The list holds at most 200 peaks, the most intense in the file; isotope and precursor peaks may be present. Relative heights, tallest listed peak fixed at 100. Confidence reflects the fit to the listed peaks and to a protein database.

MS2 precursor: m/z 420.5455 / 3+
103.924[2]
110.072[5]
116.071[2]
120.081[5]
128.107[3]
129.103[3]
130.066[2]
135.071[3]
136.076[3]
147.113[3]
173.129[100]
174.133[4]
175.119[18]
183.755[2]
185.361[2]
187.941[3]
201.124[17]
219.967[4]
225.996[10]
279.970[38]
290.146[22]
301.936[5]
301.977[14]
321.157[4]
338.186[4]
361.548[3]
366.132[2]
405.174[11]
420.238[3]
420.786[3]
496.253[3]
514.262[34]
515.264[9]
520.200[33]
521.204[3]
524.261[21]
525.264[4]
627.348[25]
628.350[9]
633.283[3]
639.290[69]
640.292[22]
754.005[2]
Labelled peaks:
y(1)	175.119
y(2)	290.146
y(3)	405.174
b(4)-H2O	496.253
b(4)	514.262
b(4) iso1	515.264
y(4)	520.200
y(4) iso1	521.204
b(5)	627.348
b(5) iso1	628.350
y(5)	633.283
Call: ERLDLLDDDR - near certain
Mods: none | Precursor error: -0.5 ppm | Backbone bonds with an ion: 6 of 9 | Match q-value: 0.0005

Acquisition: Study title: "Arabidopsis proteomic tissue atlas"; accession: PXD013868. Sample origin: Arabidopsis thaliana. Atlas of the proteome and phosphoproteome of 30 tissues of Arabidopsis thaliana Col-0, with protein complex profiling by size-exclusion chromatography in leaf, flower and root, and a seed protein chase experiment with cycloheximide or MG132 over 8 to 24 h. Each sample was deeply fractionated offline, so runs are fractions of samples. The sample: strain: Columbia-0; genotype: wild type. The proteins were cleaved with trypsin. Mass spectrometer: Q Exactive HF. Fragmentation method: HCD.